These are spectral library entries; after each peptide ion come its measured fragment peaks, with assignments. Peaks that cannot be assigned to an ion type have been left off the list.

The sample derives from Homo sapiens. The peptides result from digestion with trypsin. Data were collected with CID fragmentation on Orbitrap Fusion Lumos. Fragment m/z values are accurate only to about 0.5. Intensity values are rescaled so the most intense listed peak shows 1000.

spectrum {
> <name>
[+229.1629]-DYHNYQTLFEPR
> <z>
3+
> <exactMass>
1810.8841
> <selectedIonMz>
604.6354
mass|norm. int.|Ion
272.17|629|y2+
323.25|131|b3++
345.22|186|b1+
380.26|736|b4++
401.22|89|y3+
436.82|43|y7-H2O++
461.74|567|b5++
508.26|83|b2+
525.85|753|b6++
527.36|39|y8++
548.32|414|y4+
549.18|48|y4+ iso1
567.41|572|b7-H2O++
576.39|248|b7++
584.37|42|y9++
598.79|173|precursor-H2O+++
623.92|305|b8-H2O++
632.88|243|b8++
645.36|271|b3+
646.21|35|b3+ iso1
661.42|280|y5+
662.47|65|y5+ iso1
706.44|256|b9++
734.48|229|y11++
759.41|84|b4+
762.43|953|y6+
763.36|85|y6+ iso1
770.98|1000|b10++
872.51|46|y7-H2O+
890.51|425|y7+
891.49|61|y7+ iso1
922.52|87|b5+
1050.51|34|b6+
1053.61|151|y8+
1167.63|50|y9+
}
Confidence in the match: 99%

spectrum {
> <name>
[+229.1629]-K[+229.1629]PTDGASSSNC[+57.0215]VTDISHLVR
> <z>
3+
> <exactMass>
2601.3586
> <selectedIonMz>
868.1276
mass|norm. int.|Ion
450.93|913|b4++
514.99|55|b6++
524.34|80|y4+
558.52|96|b7++
587.50|252|b1+
588.41|109|b1+ iso1
602.05|83|b8++
611.36|233|y5+
612.38|107|y5+ iso1
645.66|76|b9++
702.69|275|b10++
724.49|485|y6+
725.48|221|y6+ iso1
773.55|51|b11-H2O++
777.49|92|b18+++
782.77|375|b11++
832.21|378|b12++
839.47|108|y7+
852.30|135|y16++
900.60|192|b4+
901.59|127|b4+ iso1
939.89|186|b14++
940.54|1000|y8+
941.52|280|y8+ iso1
996.75|183|b15++
1008.97|106|y19++
1028.67|73|b6+
1039.73|209|y9+
1199.71|131|y10+
1313.75|53|y11+
1702.73|101|y16+
}
Confidence in the match: 99%

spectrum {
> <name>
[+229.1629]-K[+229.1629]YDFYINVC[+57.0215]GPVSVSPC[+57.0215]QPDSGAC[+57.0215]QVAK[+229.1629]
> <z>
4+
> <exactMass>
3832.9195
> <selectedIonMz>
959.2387
mass|norm. int.|Ion
376.28|70|y1+
447.35|217|y2+
448.30|48|y2+ iso1
546.44|87|y3+
631.54|172|y10++
645.09|76|b6++
674.52|49|y4+
695.51|104|y11++
701.89|40|b7++
751.43|71|b8++
823.84|256|y13++
831.69|187|b9++
834.53|72|y5+
835.51|45|y5+ iso1
860.26|251|b10++
867.68|331|y14++
1042.37|311|b14-H2O++
1051.39|548|b14++
1085.86|106|b15-H2O++
1094.94|1000|b15++
1223.41|48|b17++
1261.70|226|y10+
1262.66|180|y10+ iso1
1287.55|366|b18++
1501.77|96|b8+
1646.81|55|y13+
1647.82|67|y13+ iso1
1733.87|34|y14+
}
Confidence in the match: 99%

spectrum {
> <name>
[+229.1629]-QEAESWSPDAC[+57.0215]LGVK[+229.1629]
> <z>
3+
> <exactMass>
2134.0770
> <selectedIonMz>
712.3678
mass|norm. int.|Ion
376.25|1000|y1+
377.25|213|y1+ iso1
475.36|352|y2+
476.35|82|y2+ iso1
524.50|207|b7++
532.36|832|y3+
533.38|332|y3+ iso1
544.76|304|y8++
588.58|198|y9++
645.43|196|y4+
646.47|97|y4+ iso1
666.13|240|b10++
687.33|163|b4+
757.36|302|b5-NH3+
774.33|92|b5+
802.31|135|b12++
805.53|95|y5+
830.78|111|b13++
880.39|180|b14++
960.49|426|b6+
1047.52|300|b7+
1088.67|126|y8+
1158.61|81|y9-NH3+
}
Confidence in the match: 99%

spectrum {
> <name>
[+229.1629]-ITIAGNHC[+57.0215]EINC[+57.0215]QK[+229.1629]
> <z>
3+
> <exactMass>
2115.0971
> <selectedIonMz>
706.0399
mass|norm. int.|Ion
376.28|222|y1+
446.43|104|y5++
468.99|224|b7++
504.31|245|y2+
505.36|68|y2+ iso1
549.14|402|b8++
613.71|1000|b9++
628.49|95|b4+
659.65|189|y8++
664.38|311|y3+
665.36|175|y3+ iso1
670.23|799|b10++
727.34|331|b11++
778.44|537|y4+
779.39|329|y4+ iso1
799.49|235|b6+
800.54|127|b6+ iso1
807.39|165|b12++
891.52|237|y5+
892.51|156|y5+ iso1
936.54|113|b7+
1020.54|174|y6+
1180.57|88|y7+
}
Confidence in the match: 99%

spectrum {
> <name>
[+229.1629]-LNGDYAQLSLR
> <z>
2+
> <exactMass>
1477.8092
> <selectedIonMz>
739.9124
mass|norm. int.|Ion
315.31|80|a1+
343.24|106|b1+
457.30|103|b2+
488.39|67|y4+
616.53|62|y5+
629.38|1000|b4+
630.42|55|b4+ iso1
687.45|111|y6+
731.13|666|precursor-H2O++
792.51|194|b5+
850.57|950|y7+
863.46|159|b6+
947.52|67|y8-H2O+
991.52|266|b7+
1022.56|156|y9+
1104.63|210|b8+
1136.59|429|y10+
1173.62|96|b9-H2O+
1191.65|177|b9+
1286.64|73|b10-H2O+
1304.70|128|b10+
}
Confidence in the match: 99%